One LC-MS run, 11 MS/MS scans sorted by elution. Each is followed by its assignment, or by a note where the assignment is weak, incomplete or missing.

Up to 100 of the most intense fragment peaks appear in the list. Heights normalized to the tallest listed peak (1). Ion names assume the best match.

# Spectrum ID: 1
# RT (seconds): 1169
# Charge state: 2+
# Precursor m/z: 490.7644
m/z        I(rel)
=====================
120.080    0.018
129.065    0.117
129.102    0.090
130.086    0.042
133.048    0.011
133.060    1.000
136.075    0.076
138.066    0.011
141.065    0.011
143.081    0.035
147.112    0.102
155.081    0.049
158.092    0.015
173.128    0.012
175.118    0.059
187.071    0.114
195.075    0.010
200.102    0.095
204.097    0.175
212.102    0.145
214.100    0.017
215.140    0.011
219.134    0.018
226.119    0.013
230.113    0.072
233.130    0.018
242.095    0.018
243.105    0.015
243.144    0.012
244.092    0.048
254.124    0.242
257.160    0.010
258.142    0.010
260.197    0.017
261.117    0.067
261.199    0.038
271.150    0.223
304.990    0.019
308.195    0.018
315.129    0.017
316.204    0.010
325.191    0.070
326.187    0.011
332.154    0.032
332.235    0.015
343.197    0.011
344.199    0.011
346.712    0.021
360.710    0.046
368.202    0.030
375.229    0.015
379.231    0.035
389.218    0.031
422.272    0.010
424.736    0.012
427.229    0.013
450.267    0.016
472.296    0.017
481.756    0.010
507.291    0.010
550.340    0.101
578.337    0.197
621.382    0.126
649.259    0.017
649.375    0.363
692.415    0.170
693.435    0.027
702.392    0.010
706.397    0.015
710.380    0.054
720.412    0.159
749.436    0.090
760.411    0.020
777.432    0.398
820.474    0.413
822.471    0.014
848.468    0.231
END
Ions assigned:
y1+ +N	133.060
y2+ +A	204.097
y3+ +G	261.117
y4+ +A	332.154
y8+	710.380
b2+ +NR	271.150
b3+ +P	368.202
b5+ +PL	578.337
b6+ +A	649.375
b6++	325.191
b7+ +A	720.412
b7++	360.710
b8+ +G	777.432
b8++	389.218
b9+ +A	848.468
b9++	424.736
y2-NH3+	187.071
y3-NH3+	244.092
y4-NH3+	315.129
b2-NH3+	254.124
b8-NH3+	760.411
a5+	550.340
a6+	621.382
a7+	692.415
a8+	749.436
a9+	820.474
p-H2O++	481.756
internal AG	129.065
internal AA	143.081
internal AAG	200.102
internal PPL	308.195
internal PPLA	379.231
internal PPLAA	450.267
internal PPLAAG	507.291
Match: NRPPLAAGAN - 0.99
Formula: C41H69N15O13 | Matched intensity: 80% | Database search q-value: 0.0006 | Stretches of unproven order: N1-R2, P4-L5

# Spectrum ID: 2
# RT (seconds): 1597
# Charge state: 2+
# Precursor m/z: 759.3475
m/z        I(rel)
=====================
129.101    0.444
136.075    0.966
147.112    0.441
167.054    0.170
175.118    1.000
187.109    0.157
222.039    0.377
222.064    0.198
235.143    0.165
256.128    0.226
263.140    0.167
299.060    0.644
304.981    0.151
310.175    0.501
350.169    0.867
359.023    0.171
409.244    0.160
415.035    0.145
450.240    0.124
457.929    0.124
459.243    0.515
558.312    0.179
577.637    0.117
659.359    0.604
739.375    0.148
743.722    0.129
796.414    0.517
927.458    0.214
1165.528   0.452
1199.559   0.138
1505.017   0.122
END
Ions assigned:
y1+ +R	175.118
y3+ +FH	459.243
y4+ +V	558.312
y5+ +T	659.359
y6+ +H	796.414
y7+ +M	927.458
y10+ +GNT	1199.559
Match: ETSGNTMHTVFHR as its M+1 isotope - 0.99
Formula: C63H97N21O21S | Matched intensity: 31% | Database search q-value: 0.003 | Stretches of unproven order: E1-S3, G4-T6, F11-H12

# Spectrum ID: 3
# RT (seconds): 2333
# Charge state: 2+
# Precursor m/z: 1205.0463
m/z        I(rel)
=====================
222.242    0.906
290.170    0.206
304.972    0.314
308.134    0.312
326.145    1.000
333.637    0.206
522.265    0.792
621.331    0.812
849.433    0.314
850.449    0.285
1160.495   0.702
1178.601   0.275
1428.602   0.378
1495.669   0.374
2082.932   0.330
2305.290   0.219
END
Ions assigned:
b3+ +TSH	326.145
b5+ +PV	522.265
b6+ +V	621.331
b8+ +ID	849.433
b3-H2O+	308.134
Match: TSHPVVIDM(+15.99)PEHNPGQMGGTMR as its M+2 isotope - 0.30; or TSHPVVIDMPEHNPGQM(+15.99)GGTMR as its M+2 isotope - 0.15; or TSHPVVIDMPEHNPGQMGGTM(+15.99)R as its M+2 isotope - 0.10
The peaks do not settle the modification site.

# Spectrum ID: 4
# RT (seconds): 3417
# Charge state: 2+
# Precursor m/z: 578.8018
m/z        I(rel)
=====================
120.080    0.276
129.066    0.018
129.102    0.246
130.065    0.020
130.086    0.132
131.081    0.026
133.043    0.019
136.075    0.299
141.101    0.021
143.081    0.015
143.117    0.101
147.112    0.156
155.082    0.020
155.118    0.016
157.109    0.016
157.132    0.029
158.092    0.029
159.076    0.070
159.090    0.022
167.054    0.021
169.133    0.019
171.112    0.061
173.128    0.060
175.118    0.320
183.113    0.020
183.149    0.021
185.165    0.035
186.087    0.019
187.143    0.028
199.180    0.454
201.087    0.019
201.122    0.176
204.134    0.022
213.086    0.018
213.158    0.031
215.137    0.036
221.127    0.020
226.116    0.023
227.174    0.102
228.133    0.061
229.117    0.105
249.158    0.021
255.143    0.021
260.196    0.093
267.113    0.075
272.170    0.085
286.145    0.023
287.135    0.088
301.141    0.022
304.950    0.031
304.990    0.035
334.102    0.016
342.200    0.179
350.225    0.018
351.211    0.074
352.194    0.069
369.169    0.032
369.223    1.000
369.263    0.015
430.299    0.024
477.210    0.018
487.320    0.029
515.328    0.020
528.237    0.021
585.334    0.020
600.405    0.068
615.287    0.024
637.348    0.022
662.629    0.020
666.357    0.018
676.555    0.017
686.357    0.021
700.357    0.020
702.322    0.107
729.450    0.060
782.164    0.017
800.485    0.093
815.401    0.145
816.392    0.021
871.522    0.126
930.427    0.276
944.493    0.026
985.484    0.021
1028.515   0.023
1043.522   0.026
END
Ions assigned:
y1+ +R	175.118
y2+ +P	272.170
y3+ +P	369.223
y5+ +MD	615.287
y6+ +S	702.322
y7+ +L	815.401
y8+ +D	930.427
y9+ +I	1043.522
b2+ +II	227.174
b3+ +D	342.200
y1-H2O+	157.109
y1-NH3+	158.092
y2-NH3+	255.143
y3-H2O+	351.211
y3-NH3+	352.194
a2+	199.180
internal LS-CO	173.128
internal LS-H2O	183.113
internal LS	201.122
internal DP	213.086
internal ID	229.117
internal SMD	334.102
Match: IIDLSMDPPR - 0.99
Formula: C50H85N13O16S | Matched intensity: 52% | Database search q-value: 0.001 | Stretches of unproven order: M6-D7

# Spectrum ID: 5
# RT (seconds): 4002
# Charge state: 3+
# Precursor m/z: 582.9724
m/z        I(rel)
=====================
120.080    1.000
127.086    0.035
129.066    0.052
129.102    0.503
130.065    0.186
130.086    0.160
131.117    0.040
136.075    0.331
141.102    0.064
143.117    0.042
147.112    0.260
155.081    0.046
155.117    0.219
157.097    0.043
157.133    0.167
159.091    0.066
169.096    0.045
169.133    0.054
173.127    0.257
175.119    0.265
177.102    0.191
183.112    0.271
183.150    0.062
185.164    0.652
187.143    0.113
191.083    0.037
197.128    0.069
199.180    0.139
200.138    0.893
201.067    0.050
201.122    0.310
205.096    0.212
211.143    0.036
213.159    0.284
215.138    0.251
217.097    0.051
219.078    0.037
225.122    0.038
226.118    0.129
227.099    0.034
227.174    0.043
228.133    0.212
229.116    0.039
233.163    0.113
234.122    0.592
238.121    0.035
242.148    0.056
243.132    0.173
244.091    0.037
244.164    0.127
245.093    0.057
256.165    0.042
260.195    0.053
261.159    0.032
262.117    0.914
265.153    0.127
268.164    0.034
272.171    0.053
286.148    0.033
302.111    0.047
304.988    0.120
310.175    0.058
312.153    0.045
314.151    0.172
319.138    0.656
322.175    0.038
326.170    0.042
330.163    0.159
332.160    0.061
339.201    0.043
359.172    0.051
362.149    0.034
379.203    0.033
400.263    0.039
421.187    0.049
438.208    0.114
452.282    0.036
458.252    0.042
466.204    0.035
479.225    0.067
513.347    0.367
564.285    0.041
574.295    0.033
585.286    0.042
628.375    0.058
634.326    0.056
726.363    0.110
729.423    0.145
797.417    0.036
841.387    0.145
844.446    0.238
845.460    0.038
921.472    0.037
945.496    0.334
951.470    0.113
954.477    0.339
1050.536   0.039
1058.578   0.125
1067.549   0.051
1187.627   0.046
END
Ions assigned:
y1+ +K	147.112
y2+ +P	244.164
y3+ +R	400.263
y4+ +I	513.347
y5+ +D	628.375
y6+ +T	729.423
y7+ +D	844.446
y8+ +T	945.496
y9+ +L	1058.578
y10+ +E	1187.627
b2+ +NL	228.133
b3+ +M	359.172
y1-H2O+	129.102
y1-NH3+	130.086
a2+	200.138
internal SLE-H2O	312.153
internal LMS-H2O	314.151
internal SLE	330.163
internal LMS	332.160
Match: NLMSLELTDTDIRPK as its M+1 isotope - 0.99
Formula: C74H128N20O26S | Matched intensity: 27% | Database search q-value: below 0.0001 | Stretches of unproven order: N1-L2, S4-L5

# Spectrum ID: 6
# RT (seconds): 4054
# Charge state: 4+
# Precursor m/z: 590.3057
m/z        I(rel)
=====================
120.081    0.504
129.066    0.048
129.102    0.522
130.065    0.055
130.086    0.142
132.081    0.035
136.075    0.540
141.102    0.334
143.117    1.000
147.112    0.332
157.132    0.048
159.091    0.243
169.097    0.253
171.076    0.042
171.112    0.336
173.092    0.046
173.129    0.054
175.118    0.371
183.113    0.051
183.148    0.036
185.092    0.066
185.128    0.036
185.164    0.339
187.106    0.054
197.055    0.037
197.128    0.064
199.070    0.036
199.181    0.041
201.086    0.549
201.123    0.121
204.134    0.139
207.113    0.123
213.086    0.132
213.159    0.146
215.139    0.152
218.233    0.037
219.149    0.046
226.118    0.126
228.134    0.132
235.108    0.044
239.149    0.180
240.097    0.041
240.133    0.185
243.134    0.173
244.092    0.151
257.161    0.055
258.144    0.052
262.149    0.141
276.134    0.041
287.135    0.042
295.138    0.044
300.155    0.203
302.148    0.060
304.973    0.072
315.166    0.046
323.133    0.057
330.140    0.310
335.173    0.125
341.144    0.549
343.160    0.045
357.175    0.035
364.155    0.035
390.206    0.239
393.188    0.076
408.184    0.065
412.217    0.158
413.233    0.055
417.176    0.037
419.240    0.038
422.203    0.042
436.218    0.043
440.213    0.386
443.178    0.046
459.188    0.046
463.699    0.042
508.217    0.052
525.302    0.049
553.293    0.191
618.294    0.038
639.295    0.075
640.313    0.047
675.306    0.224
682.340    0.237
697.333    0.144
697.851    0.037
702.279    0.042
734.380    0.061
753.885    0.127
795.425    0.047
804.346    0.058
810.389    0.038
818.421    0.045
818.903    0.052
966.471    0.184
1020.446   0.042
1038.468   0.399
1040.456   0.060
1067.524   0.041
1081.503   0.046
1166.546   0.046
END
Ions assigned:
y1+ +K	147.112
y2+ +G	204.134
y3+ +M	335.173
y6+ +PGE	618.294
y7+ +G	675.306
y8+ +E	804.346
y10+ +PH	1038.468
y11+ +K	1166.546
y13++ +VQ	697.333
y14++ +L	753.885
y15++ +E	818.421
b2+ +GL	171.112
y1-H2O+	129.102
y1-NH3+	130.086
y2-NH3+	187.106
y10-H2O+	1020.446
y12-NH3++	639.295
a2+	143.117
internal PAG	226.118
internal AGD	244.092
internal PAGD	341.144
internal AGDV	343.160
internal PAGDV	440.213
internal PAGDVL	553.293
Match: GLPAGDVLELVQKPHEGPGEMGK - 0.99
Formula: C103H168N28O33S | Matched intensity: 39% | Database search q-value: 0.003 | Stretches of unproven order: G1-L2, P3-L8, V11-Q12, P14-H15, P18-E20

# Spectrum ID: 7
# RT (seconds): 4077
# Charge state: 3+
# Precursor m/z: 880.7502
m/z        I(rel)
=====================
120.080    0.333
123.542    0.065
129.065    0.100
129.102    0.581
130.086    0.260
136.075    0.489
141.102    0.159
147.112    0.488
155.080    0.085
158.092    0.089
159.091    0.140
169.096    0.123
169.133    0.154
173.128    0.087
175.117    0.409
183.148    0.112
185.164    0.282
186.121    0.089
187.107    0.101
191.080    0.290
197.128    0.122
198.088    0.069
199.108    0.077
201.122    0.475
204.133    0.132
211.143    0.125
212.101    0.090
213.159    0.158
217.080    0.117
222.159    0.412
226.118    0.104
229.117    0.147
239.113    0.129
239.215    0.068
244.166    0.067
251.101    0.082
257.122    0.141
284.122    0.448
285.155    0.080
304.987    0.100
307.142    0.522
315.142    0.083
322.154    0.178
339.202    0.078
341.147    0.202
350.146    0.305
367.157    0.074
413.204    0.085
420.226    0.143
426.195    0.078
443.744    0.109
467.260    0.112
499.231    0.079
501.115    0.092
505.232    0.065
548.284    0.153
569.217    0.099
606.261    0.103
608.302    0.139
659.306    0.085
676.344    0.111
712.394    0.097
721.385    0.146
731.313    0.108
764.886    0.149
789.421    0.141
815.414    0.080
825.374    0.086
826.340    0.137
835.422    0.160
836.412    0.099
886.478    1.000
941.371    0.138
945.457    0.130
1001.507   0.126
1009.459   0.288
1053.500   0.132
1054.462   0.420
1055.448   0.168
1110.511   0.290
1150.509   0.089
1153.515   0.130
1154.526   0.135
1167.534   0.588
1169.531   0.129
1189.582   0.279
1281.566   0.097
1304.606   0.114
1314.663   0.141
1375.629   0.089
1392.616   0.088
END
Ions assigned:
y1+ +K	147.112
y2+ +C(+57.02)	307.142
y3+ +I	420.226
y4+ +Q	548.284
y5+ +Q	676.344
y6+ +L	789.421
y7+ +P	886.478
y7++	443.744
y8+ +D	1001.507
y10+ +TS	1189.582
y11+ +D	1304.606
b2+ +DI	229.117
b5+ +IEH	608.302
b6+ +L	721.385
b7+ +N	835.422
b9+ +M(+15.99)A	1053.500
b10+ +G	1110.511
b11+ +G	1167.534
y1-H2O+	129.102
y1-NH3+	130.086
b11-NH3+	1150.509
a2+	201.122
internal GGP	212.101
internal GPA	226.118
internal PAD	284.122
internal PLQ	339.202
internal GPAD	341.147
internal SDPL	413.204
internal PLQQ	467.260
Match: DIIEHLNM(+15.99)AGGPADTSDPLQQIC(+57.02)K as its M+1 isotope - 0.99
Formula: C110H179N31O40S2 | Matched intensity: 45% | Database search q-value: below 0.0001 | Stretches of unproven order: D1-I2, I3-H5, M8-A9, P12-A13, T15-S16

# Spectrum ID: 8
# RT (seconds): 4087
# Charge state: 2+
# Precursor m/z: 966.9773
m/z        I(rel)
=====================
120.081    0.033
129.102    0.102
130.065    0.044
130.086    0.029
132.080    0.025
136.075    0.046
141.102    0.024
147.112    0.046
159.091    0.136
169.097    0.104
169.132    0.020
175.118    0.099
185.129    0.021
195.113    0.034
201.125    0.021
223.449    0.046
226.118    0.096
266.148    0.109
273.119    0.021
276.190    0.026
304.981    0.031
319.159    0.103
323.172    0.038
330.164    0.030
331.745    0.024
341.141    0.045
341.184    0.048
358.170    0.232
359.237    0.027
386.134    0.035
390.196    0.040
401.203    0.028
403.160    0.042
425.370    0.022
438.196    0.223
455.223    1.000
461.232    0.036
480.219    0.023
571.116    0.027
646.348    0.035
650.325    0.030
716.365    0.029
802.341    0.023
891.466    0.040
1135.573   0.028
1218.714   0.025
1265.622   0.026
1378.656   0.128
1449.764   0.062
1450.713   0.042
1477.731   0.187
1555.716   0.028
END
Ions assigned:
y4+	358.170
y5+ +P	455.223
b3+ +WTD	403.160
b10+	1135.573
b12+ +EN	1378.656
b13+ +V	1477.731
y4-NH3+	341.141
y5-NH3+	438.196
internal PA-CO	141.102
internal PA	169.097
internal LA	185.129
internal PP	195.113
internal PAG	226.118
internal PPA	266.148
internal PPAG	323.172
internal TDL	330.164
internal TDLA	401.203
internal HENV	480.219
immonium W	159.091
Match: WTDLALQGLHENVPPAGN as its M+1 isotope - 0.75

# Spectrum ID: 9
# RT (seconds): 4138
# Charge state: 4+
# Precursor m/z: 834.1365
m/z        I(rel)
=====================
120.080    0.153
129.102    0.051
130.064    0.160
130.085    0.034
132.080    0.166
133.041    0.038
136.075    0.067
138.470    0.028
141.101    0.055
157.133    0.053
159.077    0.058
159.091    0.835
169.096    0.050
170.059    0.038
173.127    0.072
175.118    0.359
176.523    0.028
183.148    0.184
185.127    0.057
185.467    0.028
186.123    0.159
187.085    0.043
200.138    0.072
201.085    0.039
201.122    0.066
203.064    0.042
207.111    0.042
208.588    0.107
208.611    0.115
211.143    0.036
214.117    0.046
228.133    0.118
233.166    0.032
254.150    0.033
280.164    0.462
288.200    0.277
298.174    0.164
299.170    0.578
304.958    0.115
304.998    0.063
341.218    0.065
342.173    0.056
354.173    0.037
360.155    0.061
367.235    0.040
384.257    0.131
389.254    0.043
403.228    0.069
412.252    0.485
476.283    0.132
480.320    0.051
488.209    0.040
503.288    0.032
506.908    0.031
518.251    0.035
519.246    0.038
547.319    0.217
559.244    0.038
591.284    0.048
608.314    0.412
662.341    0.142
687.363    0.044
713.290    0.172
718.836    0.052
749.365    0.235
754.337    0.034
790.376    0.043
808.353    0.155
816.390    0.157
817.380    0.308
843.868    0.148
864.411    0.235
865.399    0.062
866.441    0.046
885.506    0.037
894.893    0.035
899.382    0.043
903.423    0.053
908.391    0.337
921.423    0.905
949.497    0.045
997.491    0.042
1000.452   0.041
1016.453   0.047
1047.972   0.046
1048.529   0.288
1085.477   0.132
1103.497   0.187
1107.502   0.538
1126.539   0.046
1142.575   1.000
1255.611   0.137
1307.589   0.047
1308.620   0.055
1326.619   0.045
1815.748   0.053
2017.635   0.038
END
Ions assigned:
y1+ +R	175.118
y2+ +L	288.200
y3+ +T	389.254
y4+ +S	476.283
y5+ +A	547.319
y6+ +D	662.341
y7+ +S	749.365
y8+ +D	864.411
y9+ +G	921.423
y10+ +W	1107.502
b2+ +EA	201.085
b9+	1016.453
b10+ +S	1103.497
b15++	808.353
b16++ +A	843.868
b17+ +E	1815.748
b17++	908.391
y3-H2O++	186.123
y9-H2O+	903.423
b10-H2O+	1085.477
b17-H2O++	899.382
b20-H2O++	1047.972
internal PIS-H2O	280.164
internal PIS	298.174
immonium C(cam)	133.041
immonium W	159.091
Match: EAWGIHGHQSPPSC(+57.02)AAEPISIWGDSDASTLR as its M+1 isotope - 0.99
Formula: C144H214N42O48S | Matched intensity: 45% | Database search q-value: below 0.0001 | Stretches of unproven order: E1-A2, W3-Q9, P11-A15, P18-I21

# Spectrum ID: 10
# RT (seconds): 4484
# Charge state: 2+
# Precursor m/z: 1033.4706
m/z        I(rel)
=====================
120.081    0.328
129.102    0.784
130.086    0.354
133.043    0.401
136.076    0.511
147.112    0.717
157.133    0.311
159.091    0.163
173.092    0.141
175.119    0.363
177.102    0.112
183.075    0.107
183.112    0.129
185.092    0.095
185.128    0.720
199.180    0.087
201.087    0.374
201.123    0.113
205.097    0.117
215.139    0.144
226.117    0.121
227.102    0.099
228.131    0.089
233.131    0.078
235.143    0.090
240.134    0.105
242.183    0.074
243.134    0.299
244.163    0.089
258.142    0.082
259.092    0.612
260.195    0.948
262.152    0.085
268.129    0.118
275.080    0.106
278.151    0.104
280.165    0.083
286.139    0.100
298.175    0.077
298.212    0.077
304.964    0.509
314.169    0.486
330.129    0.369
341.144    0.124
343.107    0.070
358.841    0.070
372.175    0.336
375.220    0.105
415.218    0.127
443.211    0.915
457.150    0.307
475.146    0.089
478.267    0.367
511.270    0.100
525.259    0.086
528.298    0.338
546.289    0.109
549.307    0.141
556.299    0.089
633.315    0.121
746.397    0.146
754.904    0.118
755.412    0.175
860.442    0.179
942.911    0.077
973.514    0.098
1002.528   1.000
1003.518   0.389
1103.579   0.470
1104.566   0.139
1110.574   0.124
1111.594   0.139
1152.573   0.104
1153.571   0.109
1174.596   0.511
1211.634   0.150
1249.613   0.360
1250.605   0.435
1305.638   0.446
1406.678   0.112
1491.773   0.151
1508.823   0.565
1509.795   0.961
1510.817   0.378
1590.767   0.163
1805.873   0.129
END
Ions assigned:
y1+ +K	147.112
y2+ +M	278.151
y4+ +SL	478.267
y5+ +A	549.307
y9+	1002.528
y10+ +T	1103.579
y11+ +A	1174.596
y12+ +M	1305.638
y13+ +T	1406.678
y15+ +PS	1590.767
b2+ +EA	201.087
y1-H2O+	129.102
y1-NH3+	130.086
b2-H2O+	183.075
b3-H2O+	343.107
b5-H2O+	457.150
a2+	173.092
internal PST-H2O	268.129
internal C(+57.02)GG	275.080
internal PST	286.139
internal PEN	341.144
immonium C(cam)	133.043
Match: EAC(+57.02)GGPSTMATPENLASLMK as its M+1 isotope - 0.99
Formula: C84H141N23O31S3 | Matched intensity: 32% | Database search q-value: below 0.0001 | Stretches of unproven order: E1-A2, C3-G5, P6-S7, P12-L15, S17-L18

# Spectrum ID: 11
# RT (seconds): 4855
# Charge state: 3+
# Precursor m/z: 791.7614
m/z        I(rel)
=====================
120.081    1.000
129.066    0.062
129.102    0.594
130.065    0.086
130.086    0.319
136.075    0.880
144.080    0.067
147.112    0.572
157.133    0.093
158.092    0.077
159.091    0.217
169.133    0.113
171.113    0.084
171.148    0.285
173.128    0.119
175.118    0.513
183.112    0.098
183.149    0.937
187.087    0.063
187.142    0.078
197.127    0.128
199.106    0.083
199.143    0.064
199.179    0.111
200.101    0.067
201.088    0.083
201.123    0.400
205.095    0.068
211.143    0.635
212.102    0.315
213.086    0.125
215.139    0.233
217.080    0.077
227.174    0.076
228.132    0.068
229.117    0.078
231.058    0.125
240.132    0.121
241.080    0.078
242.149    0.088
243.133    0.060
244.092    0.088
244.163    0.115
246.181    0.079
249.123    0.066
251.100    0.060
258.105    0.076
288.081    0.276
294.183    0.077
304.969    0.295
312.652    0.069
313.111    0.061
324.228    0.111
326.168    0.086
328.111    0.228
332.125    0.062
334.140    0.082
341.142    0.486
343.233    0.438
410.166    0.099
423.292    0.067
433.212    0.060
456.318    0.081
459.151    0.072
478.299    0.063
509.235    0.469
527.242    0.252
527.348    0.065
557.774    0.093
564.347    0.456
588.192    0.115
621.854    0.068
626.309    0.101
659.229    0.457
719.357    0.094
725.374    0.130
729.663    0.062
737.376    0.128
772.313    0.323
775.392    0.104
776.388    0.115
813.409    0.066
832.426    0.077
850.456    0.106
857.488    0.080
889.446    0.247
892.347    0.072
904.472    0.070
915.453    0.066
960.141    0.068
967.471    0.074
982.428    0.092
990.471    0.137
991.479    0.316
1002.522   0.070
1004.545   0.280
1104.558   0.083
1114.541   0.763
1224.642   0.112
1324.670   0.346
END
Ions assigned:
y1+ +K	147.112
y2+ +V	246.181
y3+ +P	343.233
y4+ +I	456.318
y5+ +A	527.348
y10+	1114.541
y10++	557.774
y12+ +PI	1324.670
b2+ +VV	199.143
b6+	626.309
b7+ +V	725.374
y1-H2O+	129.102
y1-NH3+	130.086
a2+	171.148
Match: VVPNESVPIIPIPDDMEAIPVK as its M+1 isotope - 0.90
Formula: C108H178N24O33S | Matched intensity: 21% | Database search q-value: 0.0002 | Stretches of unproven order: P3-S6, P8-I10, P11-I12, P13-E17

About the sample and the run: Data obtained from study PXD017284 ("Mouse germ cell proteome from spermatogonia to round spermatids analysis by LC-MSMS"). Organism of origin: Mus musculus. Conditions of this sample: material: male germ cells; fraction: fraction 2. Protease for the digest: trypsin. Acquisition details: instrument Q Exactive HF, fragmentation HCD.